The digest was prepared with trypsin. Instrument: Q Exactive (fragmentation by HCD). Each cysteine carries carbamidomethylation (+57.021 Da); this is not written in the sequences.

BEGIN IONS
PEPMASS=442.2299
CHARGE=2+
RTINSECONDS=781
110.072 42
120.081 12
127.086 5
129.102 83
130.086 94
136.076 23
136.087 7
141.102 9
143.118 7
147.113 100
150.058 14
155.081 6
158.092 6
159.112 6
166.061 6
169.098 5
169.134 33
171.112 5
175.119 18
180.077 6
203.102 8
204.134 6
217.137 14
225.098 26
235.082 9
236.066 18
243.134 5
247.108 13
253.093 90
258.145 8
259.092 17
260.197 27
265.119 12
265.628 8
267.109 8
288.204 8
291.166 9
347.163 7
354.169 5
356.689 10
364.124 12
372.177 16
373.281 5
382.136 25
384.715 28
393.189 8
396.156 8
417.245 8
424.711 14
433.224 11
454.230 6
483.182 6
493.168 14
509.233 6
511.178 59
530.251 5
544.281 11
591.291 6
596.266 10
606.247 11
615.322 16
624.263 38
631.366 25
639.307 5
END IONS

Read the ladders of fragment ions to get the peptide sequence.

Precursor neutral mass is 882.445 Da (m/z 442.2299, charge state 2+).

From the C-terminus, the y series, with water plus one proton (19.018) as its origin:
y1 147.113: +128.095 = K
y2 260.197: +113.084 = L/I
y3 373.281: +113.084 = L/I
y5 631.366: +258.085 = a gap consistent with E + E
The last y ion falls 252.09 short of MH+, which corresponds to a gap consistent with D + H

Start at 1.007 (a proton) and follow the b series from the N-terminus:
b2 253.093: +252.086 = a gap consistent with D + H
b3 382.136: +129.043 = a gap consistent with E
b4 511.178: +129.042 = E
b5 624.263: +113.085 = L/I
MH+ - H2O - last b ion: 241.18 = a gap consistent with K + L/I

Putting the steps together: {252.086}{129.043}ELLK. This is not a full sequence. L is written for L/I.

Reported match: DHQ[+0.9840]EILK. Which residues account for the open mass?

252.086 = DH (calculated 252.086)
129.043 = Q[+0.9840] (calculated 129.043)
The whole peptide comes to 882.445 Da, against 882.445 measured.

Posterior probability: 0.99
Matched peaks: 110.072 -> imm H; 129.102 -> y1-H2O+; 130.086 -> y1-NH3+; 147.113 -> y1+; 225.098 -> a2+; 235.082 -> b2-H2O+; 243.134 -> int(EI); 253.093 -> b2+; 259.092 -> int(Q[+0.9840]E); 260.197 -> y2+; 267.109 -> int(HQ[+0.9840]); 354.169 -> int(Q[+0.9840]EI-H2O); 364.124 -> b3-H2O+; 372.177 -> int(Q[+0.9840]EI); 373.281 -> y3+; 382.136 -> b3+; 384.715 -> y6++; 433.224 -> prec-H2O++; 483.182 -> a4+; 493.168 -> b4-H2O+; 509.233 -> int(HQ[+0.9840]EI); 511.178 -> b4+; 596.266 -> a5+; 606.247 -> b5-H2O+; 624.263 -> b5+; 631.366 -> y5+